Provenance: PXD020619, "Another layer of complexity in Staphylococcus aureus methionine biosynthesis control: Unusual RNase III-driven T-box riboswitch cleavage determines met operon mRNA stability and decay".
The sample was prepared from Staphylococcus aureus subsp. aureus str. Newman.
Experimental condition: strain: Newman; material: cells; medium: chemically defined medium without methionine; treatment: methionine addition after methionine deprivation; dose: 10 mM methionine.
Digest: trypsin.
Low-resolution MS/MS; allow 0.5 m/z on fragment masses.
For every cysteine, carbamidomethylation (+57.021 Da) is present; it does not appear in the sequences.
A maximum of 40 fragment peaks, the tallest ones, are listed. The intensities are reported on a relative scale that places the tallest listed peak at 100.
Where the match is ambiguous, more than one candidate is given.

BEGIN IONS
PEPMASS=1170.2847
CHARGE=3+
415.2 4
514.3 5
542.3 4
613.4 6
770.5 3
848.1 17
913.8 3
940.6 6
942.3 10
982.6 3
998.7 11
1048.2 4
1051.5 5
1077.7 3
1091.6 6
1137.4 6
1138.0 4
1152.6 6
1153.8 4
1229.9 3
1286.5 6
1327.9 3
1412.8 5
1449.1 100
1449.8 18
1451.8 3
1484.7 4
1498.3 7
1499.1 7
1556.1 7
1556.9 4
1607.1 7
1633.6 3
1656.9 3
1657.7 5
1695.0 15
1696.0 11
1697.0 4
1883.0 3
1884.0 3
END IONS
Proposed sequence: VPTTDVPLDLYLSVLGMPGQTAYHGLLDIGQPK, probability 0.99
Calculated monoisotopic mass: 3507.8323 Da | Backbone bonds with an ion: 19 of 32 | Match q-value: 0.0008 | Protein: Uncharacterized protein (NWMN_2091, A0A0H3KI57) | Protein positions: 111-143 | Taxon: Staphylococcus aureus | Precursor neutral mass: 3507.832 Da
Ion assignments: 514.3 (b(5)); 542.3 (y(5)); 613.4 (b(6)); 770.5 (y(7)); 848.1 (y(16)²⁺); 913.8 (y(17)²⁺); 940.6 (y(9)); 942.3 (y(18)²⁺); 998.7 (y(19)²⁺); 1048.2 (y(20)²⁺); 1077.7 (y(10)); 1091.6 (y(21)²⁺); 1137.4 (y(32)³⁺); 1229.9 (y(23)²⁺); 1286.5 (y(24)²⁺); 1327.9 (b(12)); 1412.8 (y(13)); 1449.1 (y(27)²⁺); 1498.3 (y(28)²⁺); 1556.1 (y(29)²⁺); 1633.6 (b(31)²⁺); 1656.9 (y(31)²⁺); 1695.0 (y(16)); 1696.0 (y(16) iso1); 1883.0 (y(18)); 1884.0 (y(18) iso1)